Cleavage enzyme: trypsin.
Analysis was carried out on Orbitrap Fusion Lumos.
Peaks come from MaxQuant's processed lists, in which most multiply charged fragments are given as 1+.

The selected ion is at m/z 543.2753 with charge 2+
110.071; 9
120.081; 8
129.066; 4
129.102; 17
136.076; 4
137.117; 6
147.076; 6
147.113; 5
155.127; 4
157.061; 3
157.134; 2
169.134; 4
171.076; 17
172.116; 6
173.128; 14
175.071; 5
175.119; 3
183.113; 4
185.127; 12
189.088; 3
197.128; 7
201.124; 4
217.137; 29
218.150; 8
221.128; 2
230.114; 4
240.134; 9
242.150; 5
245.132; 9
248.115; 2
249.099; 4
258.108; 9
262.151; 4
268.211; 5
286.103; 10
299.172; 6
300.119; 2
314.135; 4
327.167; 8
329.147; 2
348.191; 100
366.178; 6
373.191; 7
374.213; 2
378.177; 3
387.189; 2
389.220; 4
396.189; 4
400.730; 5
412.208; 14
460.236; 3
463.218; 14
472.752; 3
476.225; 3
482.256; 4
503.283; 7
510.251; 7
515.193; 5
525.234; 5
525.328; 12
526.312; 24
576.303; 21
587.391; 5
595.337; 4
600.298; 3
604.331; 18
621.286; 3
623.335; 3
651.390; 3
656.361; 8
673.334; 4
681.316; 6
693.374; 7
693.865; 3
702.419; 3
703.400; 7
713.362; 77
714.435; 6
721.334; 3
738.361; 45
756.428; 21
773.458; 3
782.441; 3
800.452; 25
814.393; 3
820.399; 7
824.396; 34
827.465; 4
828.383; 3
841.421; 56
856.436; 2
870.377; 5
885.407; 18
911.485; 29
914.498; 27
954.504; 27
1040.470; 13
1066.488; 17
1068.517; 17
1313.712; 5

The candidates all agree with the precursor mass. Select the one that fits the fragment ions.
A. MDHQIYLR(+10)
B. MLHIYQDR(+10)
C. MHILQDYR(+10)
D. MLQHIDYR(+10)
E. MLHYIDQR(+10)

Choose D, MLQHIDYR(+10). How many b and y ions match? 3 for A, 4 for B, 6 for C, 12 for D and 5 for E.

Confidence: very strong, 99%
Fragment matches:
110.071  H immonium
136.076  Y immonium
185.127  y1
217.137  a2
242.150  internal LQ
245.132  b2
348.191  y2
366.178  internal HID
373.191  b3
412.208  y6-H2O++
463.218  y3
482.256  a4
510.251  b4
576.303  y4
595.337  a5
623.335  b5
713.362  y5
721.334  b6-NH3
738.361  b6
824.396  y6-NH3
841.421  y6
954.504  y7